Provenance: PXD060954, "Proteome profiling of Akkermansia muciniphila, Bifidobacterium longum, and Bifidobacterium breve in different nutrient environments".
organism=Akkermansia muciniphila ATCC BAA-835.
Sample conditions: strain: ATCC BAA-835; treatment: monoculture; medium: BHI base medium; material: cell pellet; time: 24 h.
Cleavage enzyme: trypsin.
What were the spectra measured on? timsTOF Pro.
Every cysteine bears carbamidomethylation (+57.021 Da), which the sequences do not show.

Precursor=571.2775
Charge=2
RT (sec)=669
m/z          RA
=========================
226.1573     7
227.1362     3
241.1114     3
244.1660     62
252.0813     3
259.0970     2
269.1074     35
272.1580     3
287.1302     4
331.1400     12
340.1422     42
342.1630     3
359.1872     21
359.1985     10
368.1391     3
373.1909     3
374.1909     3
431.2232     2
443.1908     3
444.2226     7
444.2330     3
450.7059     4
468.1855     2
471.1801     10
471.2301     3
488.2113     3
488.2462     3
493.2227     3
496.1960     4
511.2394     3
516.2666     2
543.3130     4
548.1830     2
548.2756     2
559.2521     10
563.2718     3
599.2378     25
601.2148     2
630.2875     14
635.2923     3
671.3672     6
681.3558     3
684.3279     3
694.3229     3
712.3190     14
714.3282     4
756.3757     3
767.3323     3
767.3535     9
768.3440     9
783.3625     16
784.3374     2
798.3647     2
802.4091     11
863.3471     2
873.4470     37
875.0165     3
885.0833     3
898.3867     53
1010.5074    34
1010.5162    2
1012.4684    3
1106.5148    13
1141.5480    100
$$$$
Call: MHAMQLADPK [0.99]
Mods: none
Formula: C48H80N14O14S2
Calculated monoisotopic mass: 1140.5420 Da
Precursor error: -1.3 ppm
Bond coverage: 8 of 9
Species: Akkermansia muciniphila
Peak annotations: 227.1362 is y2-NH3, 241.1114 is a2, 244.1660 is y2, 269.1074 is b2, 272.1580 is y5(2+), 331.1400 is internal AMQ, 340.1422 is b3, 342.1630 is y3-NH3, 359.1872 is y3, 373.1909 is internal MQL, 443.1908 is a4, 444.2226 is internal AMQL, 471.1801 is b4, 543.3130 is y5, 599.2378 is b5, 671.3672 is y6, 684.3279 is a6, 694.3229 is b6-H2O, 712.3190 is b6, 783.3625 is b7, 802.4091 is y7, 873.4470 is y8, 898.3867 is b8, 1010.5074 is y9, 1141.5480 is precursor